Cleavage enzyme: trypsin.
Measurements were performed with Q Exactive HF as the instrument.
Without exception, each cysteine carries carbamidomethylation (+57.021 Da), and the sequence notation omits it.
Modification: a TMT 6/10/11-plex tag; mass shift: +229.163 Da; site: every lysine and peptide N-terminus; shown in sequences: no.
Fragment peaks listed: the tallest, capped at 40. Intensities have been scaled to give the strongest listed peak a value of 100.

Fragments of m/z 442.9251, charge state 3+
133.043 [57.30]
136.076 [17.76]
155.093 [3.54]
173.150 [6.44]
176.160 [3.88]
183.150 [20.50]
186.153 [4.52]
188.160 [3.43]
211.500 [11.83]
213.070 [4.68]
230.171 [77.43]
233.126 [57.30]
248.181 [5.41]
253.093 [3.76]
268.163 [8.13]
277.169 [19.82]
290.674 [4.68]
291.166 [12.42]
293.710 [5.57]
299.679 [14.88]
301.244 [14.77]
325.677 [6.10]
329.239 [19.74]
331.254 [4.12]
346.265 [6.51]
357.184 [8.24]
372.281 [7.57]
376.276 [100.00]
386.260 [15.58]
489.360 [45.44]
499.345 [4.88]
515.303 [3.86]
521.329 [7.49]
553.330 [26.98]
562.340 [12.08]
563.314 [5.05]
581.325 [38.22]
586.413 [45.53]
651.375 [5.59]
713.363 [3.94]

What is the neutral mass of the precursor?
1325.753 Da. Working: subtract the proton mass 1.00728 from the m/z, then multiply by 3.

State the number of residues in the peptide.
The peptide is 7 residues long.

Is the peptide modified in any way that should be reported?
Nope.

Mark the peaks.
376.276: y1 | 489.360: y2 | 586.413: y3 | 293.710: y3²⁺ | 329.239: b1 | 581.325: b3 | 291.166: b3²⁺ | 563.314: b3-H2O | 301.244: a1 | 553.330: a3 | 253.093: int. DH | 133.043: immonium C(cam) | 230.171: tag ion

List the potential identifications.
1. VDHCPIK (99%)